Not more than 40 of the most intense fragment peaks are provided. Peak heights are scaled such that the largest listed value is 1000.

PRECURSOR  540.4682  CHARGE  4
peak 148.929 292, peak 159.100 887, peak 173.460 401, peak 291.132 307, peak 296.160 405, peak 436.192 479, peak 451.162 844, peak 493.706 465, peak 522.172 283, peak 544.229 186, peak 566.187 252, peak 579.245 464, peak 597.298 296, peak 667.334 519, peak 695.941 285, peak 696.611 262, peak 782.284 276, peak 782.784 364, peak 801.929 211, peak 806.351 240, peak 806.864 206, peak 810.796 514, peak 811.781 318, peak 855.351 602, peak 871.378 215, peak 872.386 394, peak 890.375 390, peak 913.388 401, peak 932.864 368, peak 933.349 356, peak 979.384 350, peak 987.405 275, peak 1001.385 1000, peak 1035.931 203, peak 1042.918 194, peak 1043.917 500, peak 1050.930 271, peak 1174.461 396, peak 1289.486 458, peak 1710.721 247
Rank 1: GESC(+57.02)DIPHC(+57.02)TDNC(+57.02)GFPHR (99%)
PTMs: carbamidomethylation on C4, carbamidomethylation on C9 and carbamidomethylation on C13; Formula: C86H127N29O31S3; Calculated monoisotopic mass: 2157.8415 Da; Intensity explained: 64%; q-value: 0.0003; From protein: Attractin (Atrn, Q9WU60); Protein's organism: Mus musculus; Measured neutral mass: 2157.844 Da; Residues whose order the peaks leave open: E2-S3, I6-H8, N12-C13, F15-P16
Fragment annotation:
  159.10 z(1)
  296.16 z(2)
  597.30 z(5)
  871.38 z(7)
  436.19 z(7)^2
  493.71 z(8)^2
  544.23 z(9)^2
  855.35 z(14)^2
  695.94 z(17)^3
  291.13 c(3)
  451.16 c(4)
  566.19 c(5)
  913.39 c(8)
  1174.46 c(10)
  1289.49 c(11)
  782.28 c(13)^2
  810.80 c(14)^2
  932.86 c(16)^2
  1001.39 c(17)^2
  872.39 z(7)+H
  987.41 z(8)+H
  1710.72 z(14)+H
  782.78 c(13)^2 M+1

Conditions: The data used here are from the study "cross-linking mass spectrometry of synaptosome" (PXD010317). The sample analysed here came from Mus musculus. Sample details: run type: fraction series; strain: C57BL/6; material: cerebellum; extract: synaptosome fraction; treatment: DSSO cross-linking; fraction: SCX fraction 18. Enzymatic digestion was performed using trypsin. Fragment spectra were generated by ETD and measured on LTQ Orbitrap Elite.